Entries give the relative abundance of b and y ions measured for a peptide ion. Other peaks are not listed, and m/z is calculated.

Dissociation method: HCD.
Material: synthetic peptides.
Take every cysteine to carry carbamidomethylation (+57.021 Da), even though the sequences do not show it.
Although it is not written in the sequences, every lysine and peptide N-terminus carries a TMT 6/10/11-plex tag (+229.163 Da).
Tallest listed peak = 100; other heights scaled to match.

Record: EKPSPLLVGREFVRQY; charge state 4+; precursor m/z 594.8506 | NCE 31
182.0812|15 (y1)
310.1397|7 (y2)
358.7390|71 (b2^2+)
359.2128|7 (b1)
407.2654|4 (b3^2+)
450.7814|40 (b4^2+)
466.2408|7 (y3)
492.9489|2 (y12^3+)
512.6606|43 (b10^3+)
527.7751|2 (y8^2+)
555.6749|15 (b11^3+)
555.8498|100 (b6^2+)
565.3093|6 (y4)
604.6976|18 (b12^3+)
612.3918|96 (b7^2+)
637.7205|31 (b13^3+)
661.9260|14 (b8^2+)
673.3965|23 (y15^3+)
689.7542|14 (b14^3+)
712.3777|10 (y5)
738.9197|11 (y12^2+)
830.9621|27 (y14^2+)
841.4203|11 (y6)

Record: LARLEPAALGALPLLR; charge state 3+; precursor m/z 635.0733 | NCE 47
175.1190|100 (y1)
249.6736|3 (y4^2+)
285.6999|48 (b3^2+)
288.2030|12 (y2)
342.2419|7 (b4^2+)
343.2543|26 (b1)
401.2871|7 (y3)
406.7632|31 (b5^2+)
414.2914|20 (b2)
455.2896|15 (b6^2+)
490.8082|23 (b7^2+)
498.3398|39 (y4)
526.3267|35 (b8^2+)
570.3925|4 (b3)
582.8687|20 (b9^2+)
611.3795|87 (b10^2+)
646.8980|40 (b11^2+)
682.4610|7 (y6)
683.4766|3 (b4)
703.4401|4 (b12^2+)
739.4825|32 (y7)
812.5192|6 (b5)
852.5665|12 (y8)
923.6036|9 (y9)
980.6090|4 (b7)
994.6407|5 (y10)
1051.6461|5 (b8)
1091.6935|17 (y11)
1221.7517|7 (b10)
1292.7888|3 (b11)
1333.8202|2 (y13)

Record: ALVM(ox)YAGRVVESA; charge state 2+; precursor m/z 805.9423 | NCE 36
177.0870|11 (y2)
301.2073|100 (b1)
414.2914|100 (b2)
513.3598|74 (b3)
554.3127|11 (b8^2+)
653.3812|5 (b10^2+)
660.3952|21 (b4)
717.3890|11 (y7)
717.9025|16 (b11^2+)
761.4185|5 (b12^2+)
788.4261|21 (y8)
823.4586|11 (b5)
894.4957|5 (b6)
951.4894|32 (y9)